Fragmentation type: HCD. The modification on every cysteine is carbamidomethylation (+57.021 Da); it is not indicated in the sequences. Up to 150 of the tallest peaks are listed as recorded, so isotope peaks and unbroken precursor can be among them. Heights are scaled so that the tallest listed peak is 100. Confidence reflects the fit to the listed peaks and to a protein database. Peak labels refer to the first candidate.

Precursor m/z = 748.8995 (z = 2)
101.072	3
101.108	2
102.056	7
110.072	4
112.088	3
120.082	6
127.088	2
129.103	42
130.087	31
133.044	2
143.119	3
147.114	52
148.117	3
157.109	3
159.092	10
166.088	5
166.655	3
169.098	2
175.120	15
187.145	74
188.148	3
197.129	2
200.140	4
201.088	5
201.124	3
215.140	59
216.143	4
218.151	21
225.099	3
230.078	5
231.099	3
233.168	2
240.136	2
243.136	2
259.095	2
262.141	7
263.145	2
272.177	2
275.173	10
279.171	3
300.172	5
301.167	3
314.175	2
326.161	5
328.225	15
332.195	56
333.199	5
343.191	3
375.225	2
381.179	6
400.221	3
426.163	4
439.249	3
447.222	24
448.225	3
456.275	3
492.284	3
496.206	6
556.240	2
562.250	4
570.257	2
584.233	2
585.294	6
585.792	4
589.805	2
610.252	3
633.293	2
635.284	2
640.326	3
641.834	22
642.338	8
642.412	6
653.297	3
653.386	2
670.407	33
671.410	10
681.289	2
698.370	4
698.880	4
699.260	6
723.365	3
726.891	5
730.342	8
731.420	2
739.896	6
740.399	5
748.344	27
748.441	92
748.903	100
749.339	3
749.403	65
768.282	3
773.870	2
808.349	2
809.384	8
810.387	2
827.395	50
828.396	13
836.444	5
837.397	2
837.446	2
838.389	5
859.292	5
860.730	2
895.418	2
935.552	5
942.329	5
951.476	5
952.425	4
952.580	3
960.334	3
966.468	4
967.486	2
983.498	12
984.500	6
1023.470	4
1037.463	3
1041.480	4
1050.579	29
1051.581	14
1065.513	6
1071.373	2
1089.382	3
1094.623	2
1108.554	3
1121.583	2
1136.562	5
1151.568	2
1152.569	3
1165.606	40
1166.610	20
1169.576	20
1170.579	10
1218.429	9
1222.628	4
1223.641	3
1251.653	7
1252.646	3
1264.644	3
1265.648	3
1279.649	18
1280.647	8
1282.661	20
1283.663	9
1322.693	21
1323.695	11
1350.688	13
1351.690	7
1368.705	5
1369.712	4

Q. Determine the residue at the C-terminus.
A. K (lysine).

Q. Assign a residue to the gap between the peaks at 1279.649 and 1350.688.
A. Taking the difference yields 71.039, in agreement with alanine (A), residue mass 71.037.

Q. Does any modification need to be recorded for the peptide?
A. No modifications to list.

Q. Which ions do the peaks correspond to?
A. 147.114 is y1 | 218.151 is y2 | 275.173 is y3 | 332.195 is y4 | 447.222 is y5 | 562.250 is y6 | 633.293 is y7 | 730.342 is y8 | 827.395 is y9 | 983.498 is y10 | 1169.576 is y11 | 585.294 is y11++ | 1282.661 is y12 | 641.834 is y12++ | 698.370 is y13++ | 215.140 is b2 | 328.225 is b3 | 670.407 is b5 | 935.552 is b8 | 1050.579 is b9 | 1165.606 is b10 | 1222.628 is b11 | 1279.649 is b12 | 640.326 is b12++ | 1350.688 is b13 | 129.103 is y1-H2O | 130.087 is y1-NH3 | 200.140 is y2-H2O | 201.124 is y2-NH3 | 809.384 is y9-H2O | 966.468 is y10-NH3 | 1151.568 is y11-H2O | 1264.644 is y12-H2O | 197.129 is b2-H2O | 653.386 is b5-NH3 | 187.145 is a2 | 642.412 is a5 | 1251.653 is a12 | 1322.693 is a13 | 739.896 is prec-H2O++ | 748.903 is prec++ | 169.098 is int. PA | 230.078 is int. DGG | 272.177 is int. LW-CO | 300.172 is int. LW | 343.191 is int. WR | 381.179 is int. PPAD | 456.275 is int. LWR | 496.206 is int. PPADD | 101.108 is Imm-K | 112.088 is Imm-R-NH3 | 159.092 is Imm-W | 148.117 is y1 M+1 | 188.148 is a2 M+1 | 216.143 is b2 M+1 | 333.199 is y4 M+1 | 448.225 is y5 M+1 | 585.792 is y11++ M+1 | 642.338 is y12++ M+1 | 671.410 is b5 M+1 | 740.399 is prec-H2O++ M+1 | 749.403 is prec++ M+1 | 810.387 is y9-H2O M+1 | 828.396 is y9 M+1 | 984.500 is y10 M+1 | 1051.581 is b9 M+1 | 1152.569 is y11-H2O M+1 | 1166.610 is b10 M+1 | 1170.579 is y11 M+1 | 1223.641 is b11 M+1 | 1252.646 is a12 M+1 | 1265.648 is y12-H2O M+1 | 1280.647 is b12 M+1 | 1283.663 is y12 M+1 | 1323.695 is a13 M+1 | 1351.690 is b13 M+1

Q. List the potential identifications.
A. TLLWRPPADDGGAK
ID confidence: 0.99